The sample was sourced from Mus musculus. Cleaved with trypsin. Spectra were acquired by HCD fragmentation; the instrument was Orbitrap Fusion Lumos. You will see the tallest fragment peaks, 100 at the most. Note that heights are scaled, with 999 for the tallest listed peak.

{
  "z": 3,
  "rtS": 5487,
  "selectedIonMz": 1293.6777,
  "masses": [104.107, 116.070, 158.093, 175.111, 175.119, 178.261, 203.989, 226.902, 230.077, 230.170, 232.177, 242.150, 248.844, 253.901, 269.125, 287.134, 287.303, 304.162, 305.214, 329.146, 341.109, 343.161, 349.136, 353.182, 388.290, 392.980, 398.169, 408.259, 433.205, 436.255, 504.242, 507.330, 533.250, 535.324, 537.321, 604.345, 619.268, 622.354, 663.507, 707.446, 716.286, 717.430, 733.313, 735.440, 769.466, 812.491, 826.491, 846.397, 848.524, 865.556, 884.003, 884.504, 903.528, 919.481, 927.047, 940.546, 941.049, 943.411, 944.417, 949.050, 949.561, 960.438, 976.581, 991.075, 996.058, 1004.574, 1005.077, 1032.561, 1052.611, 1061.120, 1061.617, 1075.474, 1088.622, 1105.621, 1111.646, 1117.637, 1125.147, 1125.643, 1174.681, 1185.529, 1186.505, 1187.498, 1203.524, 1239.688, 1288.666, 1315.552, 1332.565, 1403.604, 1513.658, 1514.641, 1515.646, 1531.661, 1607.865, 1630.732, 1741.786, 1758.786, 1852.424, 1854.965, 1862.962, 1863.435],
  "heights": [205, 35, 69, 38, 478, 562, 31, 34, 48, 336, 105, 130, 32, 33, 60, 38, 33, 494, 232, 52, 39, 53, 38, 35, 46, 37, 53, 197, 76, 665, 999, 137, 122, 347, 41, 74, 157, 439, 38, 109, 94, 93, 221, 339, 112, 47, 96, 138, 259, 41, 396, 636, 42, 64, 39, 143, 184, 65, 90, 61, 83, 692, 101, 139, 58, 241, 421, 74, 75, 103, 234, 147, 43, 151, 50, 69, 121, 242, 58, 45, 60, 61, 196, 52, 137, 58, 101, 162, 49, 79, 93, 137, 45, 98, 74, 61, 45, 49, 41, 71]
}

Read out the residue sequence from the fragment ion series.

Precursor m/z 1293.6777 at 3+ works out to 3878.011 Da neutral mass.

y series | from C-terminus | start H2O + H+ (19.018):
y1 175.119: +156.101 = R
y2 304.162: +129.043 = E
y3 433.205: +129.043 = E
y4 504.242: +71.037 = A
y5 619.268: +115.026 = D
y6 733.313: +114.045 = N
y7 846.397: +113.084 = L/I
y8 960.438: +114.041 = N
y9 1075.474: +115.036 = D
y10 1203.524: +128.050 = Q
y11 1332.565: +129.041 = E
y12 1403.604: +71.039 = A
y13 1531.661: +128.057 = Q
y14 1630.732: +99.071 = V
y15 1758.786: +128.054 = Q
Difference between MH+ and the last y ion: 2120.23 = a gap (residues unknown)

b fragments, read from the N-terminus, starting with one proton (1.007):
b1 436.255: +435.248 = M with the terminal +304.21
b2 535.324: +99.069 = V
b3 622.354: +87.030 = S
b4 735.440: +113.086 = L/I
b5 848.524: +113.084 = L/I
b6 976.581: +128.057 = Q
b7 1105.621: +129.040 = E

From b 1105.621, y 1758.786 and the neutral mass: 1015.62 = a gap (residues unknown)

These steps get as far as [TMTpro]-MVSLLQE[1015.62 Da]QVQAEQDNLNDAEER, leaving the gaps open. Each L may be isoleucine.

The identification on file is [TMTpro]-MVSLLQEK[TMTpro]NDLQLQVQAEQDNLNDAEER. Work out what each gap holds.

1015.62 = K[TMTpro]NDLQL (calculated 1015.599)
Calculated mass 3877.998 Da; observed 3878.011 Da.

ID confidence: almost certain
Assigned peaks: y(1)-NH3 = 158.09 | y(1) = 175.12 | internal ND = 230.08 | internal LQ = 242.15 | y(2)-NH3 = 287.13 | y(2) = 304.16 | cleaved tag = 305.21 | internal QAE = 329.15 | internal NDL = 343.16 | a(1) = 408.26 | y(3) = 433.21 | b(1) = 436.26 | y(4) = 504.24 | a(2) = 507.33 | b(2) = 535.32 | b(3)-H2O = 604.35 | y(5) = 619.27 | b(3) = 622.35 | a(4) = 707.45 | y(6)-NH3 = 716.29 | b(4)-H2O = 717.43 | y(6) = 733.31 | b(4) = 735.44 | b(8)++ = 769.47 | b(9)++ = 826.49 | y(7) = 846.40 | b(5) = 848.52 | b(10)++ = 884.00 | b(10)++ isotope = 884.50 | b(11)++ = 940.55 | b(11)++ isotope = 941.05 | y(8)-NH3 = 943.41 | y(8) = 960.44 | b(6) = 976.58 | b(12)-NH3++ = 996.06 | b(12)++ = 1004.57 | b(12)++ isotope = 1005.08 | b(13)-NH3++ = 1052.61 | b(13)++ = 1061.12 | b(13)++ isotope = 1061.62 | y(9) = 1075.47 | b(7) = 1105.62 | b(14)++ = 1125.15 | b(14)++ isotope = 1125.64 | b(15)++ = 1174.68 | y(10)-NH3 = 1186.51 | y(10)-NH3 isotope = 1187.50 | y(10) = 1203.52 | y(11)-NH3 = 1315.55 | y(11) = 1332.57 | y(12) = 1403.60 | y(13)-H2O = 1513.66 | y(13)-NH3 = 1514.64 | y(13)-NH3 isotope = 1515.65 | y(13) = 1531.66 | y(14) = 1630.73 | y(15) = 1758.79